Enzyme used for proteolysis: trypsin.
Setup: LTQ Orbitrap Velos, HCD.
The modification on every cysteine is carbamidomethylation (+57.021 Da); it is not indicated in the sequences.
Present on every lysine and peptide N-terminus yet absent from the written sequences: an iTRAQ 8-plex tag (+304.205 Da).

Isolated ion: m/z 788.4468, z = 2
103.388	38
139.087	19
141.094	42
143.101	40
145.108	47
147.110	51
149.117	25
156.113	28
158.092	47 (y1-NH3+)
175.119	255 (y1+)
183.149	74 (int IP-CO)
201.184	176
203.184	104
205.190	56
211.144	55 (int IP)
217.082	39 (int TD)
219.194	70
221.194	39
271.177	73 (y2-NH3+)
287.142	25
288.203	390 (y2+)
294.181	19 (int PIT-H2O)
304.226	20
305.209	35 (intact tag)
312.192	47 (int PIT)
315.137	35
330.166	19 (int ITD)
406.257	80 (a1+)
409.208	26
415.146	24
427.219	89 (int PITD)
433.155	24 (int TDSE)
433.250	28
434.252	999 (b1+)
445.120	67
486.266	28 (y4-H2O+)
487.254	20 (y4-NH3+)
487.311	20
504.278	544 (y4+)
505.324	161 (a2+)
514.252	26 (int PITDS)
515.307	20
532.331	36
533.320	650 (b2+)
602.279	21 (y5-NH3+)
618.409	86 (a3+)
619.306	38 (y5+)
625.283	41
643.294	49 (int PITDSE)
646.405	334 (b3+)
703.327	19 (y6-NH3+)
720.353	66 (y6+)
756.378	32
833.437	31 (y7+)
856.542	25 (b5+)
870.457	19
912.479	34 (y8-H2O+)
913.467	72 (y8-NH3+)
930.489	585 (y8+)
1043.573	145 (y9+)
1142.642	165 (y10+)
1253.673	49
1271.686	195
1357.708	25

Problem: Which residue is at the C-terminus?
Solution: R = arginine.

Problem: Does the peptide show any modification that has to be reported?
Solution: Negative.

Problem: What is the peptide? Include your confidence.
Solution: EVIPITDSELR (prob. 99%)

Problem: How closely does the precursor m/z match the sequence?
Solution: The theoretical m/z is 788.4484, which gives an error of -2.0 ppm.

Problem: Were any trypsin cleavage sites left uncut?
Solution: Missed cleavages: none.

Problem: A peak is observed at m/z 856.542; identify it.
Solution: m/z 856.542 is labelled b5+, which refers to the first 5 residues (EVIPI), charge 1+.